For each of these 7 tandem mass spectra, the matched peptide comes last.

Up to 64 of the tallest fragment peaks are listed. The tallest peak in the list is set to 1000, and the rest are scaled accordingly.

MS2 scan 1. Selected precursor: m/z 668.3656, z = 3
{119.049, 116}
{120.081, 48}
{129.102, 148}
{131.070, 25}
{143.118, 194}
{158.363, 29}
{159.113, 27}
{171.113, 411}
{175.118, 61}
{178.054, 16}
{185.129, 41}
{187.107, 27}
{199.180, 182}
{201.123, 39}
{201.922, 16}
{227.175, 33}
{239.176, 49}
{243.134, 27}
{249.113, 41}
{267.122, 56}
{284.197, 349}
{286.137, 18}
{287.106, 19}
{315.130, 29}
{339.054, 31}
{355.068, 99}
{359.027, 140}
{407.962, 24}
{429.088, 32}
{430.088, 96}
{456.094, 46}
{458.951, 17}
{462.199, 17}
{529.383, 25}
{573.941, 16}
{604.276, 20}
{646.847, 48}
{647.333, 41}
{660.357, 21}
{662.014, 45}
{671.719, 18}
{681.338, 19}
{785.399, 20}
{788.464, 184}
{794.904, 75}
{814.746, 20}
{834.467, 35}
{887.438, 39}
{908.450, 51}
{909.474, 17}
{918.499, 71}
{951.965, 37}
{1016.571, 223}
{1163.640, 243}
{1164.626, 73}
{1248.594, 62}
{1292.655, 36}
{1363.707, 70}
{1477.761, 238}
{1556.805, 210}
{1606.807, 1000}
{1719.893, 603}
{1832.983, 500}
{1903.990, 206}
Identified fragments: 120.081 [imm. F]; 143.118 [a2+]; 171.113 [b2+]; 175.118 [y1+]; 185.129 [int(AL)]; 199.180 [int(LI-CO)]; 227.175 [int(LI)]; 243.134 [int(IE)]; 284.197 [b3+]; 315.130 [int(ENA)]; 462.199 [int(NAEF)]; 529.383 [y4+]; 646.847 [y11++]; 788.464 [y7+]; 794.904 [y14-H2O++]; 1016.571 [y9+]; 1163.640 [y10+]; 1363.707 [y12+]; 1477.761 [y13+]; 1606.807 [y14+]; 1719.893 [y15+]; 1832.983 [y16+]; 1903.990 [y17+]
Potential peptides:
1) VALIENAEFVEGSDKLLR - very high

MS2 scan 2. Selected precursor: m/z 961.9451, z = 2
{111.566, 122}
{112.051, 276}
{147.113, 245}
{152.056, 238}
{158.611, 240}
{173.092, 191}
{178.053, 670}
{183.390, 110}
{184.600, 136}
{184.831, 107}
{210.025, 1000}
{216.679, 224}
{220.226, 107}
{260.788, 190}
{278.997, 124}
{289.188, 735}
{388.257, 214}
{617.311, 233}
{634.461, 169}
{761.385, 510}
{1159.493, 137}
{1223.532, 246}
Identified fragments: 147.113 [y1+]; 173.092 [b2+]; 289.188 [y3+]; 388.257 [y4+]; 761.385 [y7+]; 1223.532 [y11+]
Potential peptides:
1) ATIDGLENM[Oxidation]NSPEM[Oxidation]VAAK - high

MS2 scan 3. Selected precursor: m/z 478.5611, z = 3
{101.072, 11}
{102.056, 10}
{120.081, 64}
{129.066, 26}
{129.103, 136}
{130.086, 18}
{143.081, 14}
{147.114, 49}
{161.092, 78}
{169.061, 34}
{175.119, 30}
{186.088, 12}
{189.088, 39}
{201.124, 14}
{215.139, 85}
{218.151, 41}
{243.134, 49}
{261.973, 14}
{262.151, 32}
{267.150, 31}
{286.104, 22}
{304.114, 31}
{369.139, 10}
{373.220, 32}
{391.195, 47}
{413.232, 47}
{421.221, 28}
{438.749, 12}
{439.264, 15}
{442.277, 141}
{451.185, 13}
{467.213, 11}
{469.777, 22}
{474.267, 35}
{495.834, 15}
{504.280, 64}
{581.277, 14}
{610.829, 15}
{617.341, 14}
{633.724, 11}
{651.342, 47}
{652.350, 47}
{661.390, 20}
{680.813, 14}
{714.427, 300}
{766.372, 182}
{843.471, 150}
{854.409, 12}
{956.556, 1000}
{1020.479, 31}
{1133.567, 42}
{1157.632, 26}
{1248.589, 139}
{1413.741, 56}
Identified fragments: 101.072 [imm. Q]; 102.056 [imm. E]; 129.103 [y1-H2O+]; 130.086 [y1-NH3+]; 147.114 [y1+]; 169.061 [b2-NH3+]; 186.088 [b2+]; 201.124 [y2-NH3+]; 218.151 [y2+]; 1020.479 [y9+]; 1133.567 [y10+]; 1248.589 [y11+]
Potential peptides:
1) GQDLDEARAMEAK - high

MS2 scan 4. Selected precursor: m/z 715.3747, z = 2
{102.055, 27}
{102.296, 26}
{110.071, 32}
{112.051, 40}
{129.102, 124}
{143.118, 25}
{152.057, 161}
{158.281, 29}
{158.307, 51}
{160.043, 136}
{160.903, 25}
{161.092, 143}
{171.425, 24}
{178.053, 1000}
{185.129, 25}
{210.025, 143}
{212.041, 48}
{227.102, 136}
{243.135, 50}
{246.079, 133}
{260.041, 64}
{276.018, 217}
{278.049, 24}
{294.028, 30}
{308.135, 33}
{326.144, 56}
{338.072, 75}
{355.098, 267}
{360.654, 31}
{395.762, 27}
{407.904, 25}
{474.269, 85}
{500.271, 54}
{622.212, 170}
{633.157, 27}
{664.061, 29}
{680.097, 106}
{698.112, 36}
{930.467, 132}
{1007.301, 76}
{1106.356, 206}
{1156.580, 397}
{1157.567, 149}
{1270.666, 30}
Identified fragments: 102.055 [imm. E]; 161.092 [y2+]; 500.271 [y5+]; 930.467 [b8+]; 1156.580 [b10+]
Potential peptides:
1) LKIEEESTPEIAA - high

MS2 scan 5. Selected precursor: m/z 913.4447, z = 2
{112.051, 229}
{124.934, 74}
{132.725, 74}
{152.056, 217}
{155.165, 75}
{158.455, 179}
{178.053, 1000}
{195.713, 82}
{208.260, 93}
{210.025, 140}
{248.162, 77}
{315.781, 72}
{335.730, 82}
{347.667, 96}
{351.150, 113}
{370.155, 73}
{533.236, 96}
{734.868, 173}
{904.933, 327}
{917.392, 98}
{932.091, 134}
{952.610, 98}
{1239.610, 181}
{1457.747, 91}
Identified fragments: 248.162 [y2+]; 734.868 [y13++]; 904.933 [parent-NH3++]; 917.392 [b8+]; 1239.610 [y11+]
Potential peptides:
1) DLETQSQDGTFDKLTK - high

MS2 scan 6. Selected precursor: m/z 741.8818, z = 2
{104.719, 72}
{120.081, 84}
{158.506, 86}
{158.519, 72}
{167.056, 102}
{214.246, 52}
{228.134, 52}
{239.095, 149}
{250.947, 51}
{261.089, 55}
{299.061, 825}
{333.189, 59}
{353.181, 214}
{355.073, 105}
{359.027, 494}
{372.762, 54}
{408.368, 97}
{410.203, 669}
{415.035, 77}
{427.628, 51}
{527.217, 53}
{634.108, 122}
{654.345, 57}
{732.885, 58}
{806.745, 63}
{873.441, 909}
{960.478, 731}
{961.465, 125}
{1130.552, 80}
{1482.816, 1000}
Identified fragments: 333.189 [y3+]; 353.181 [b3+]; 410.203 [b4+]; 873.441 [y8+]; 960.478 [y9+]
Potential peptides:
1) [Gln->pyro-Glu]-QQLGLSPQDSLGTR - high

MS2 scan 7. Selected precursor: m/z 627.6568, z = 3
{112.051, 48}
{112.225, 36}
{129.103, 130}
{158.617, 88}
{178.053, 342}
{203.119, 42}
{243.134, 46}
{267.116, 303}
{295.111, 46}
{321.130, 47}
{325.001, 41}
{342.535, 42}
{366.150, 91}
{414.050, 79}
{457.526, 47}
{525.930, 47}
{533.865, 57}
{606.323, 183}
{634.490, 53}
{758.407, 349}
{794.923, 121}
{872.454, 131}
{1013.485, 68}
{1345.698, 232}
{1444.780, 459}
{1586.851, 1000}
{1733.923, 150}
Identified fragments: 243.134 [int(EL)]; 267.116 [a2+]; 295.111 [b2+]; 366.150 [b3+]; 606.323 [parent-CH4SO+++]; 758.407 [y13++]; 1345.698 [y11+]; 1444.780 [y12+]; 1586.851 [y14+]; 1733.923 [y15+]
Potential peptides:
1) M[Oxidation]FAAVGNHVVELHRER - high

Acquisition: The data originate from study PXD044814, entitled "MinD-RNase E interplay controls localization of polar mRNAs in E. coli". Taxon: Escherichia coli. The study asks which proteins localize E. coli mRNAs to the cell poles. Polar transcripts tagged with MS2 binding sites, or an untagged binding-site control, were expressed in a minicell-producing strain. Proteins bound to MS2-GFP were pulled down from purified minicells with anti-GFP and identified by LC-MS/MS. Minicells purified and lysed; anti-GFP pull-down of MS2-GFP-bound mRNA-protein complexes; on-bead trypsin digestion, C18 stage tips; nano-UPLC (Easy-nLC1000) 240-min gradient on Q Exactive Plus, HCD; MaxQuant/Perseus analysis. Protease: trypsin. Spectra were acquired on Q Exactive Plus. Fragment peaks have been charge-reduced to 1+ wherever their charge could be determined.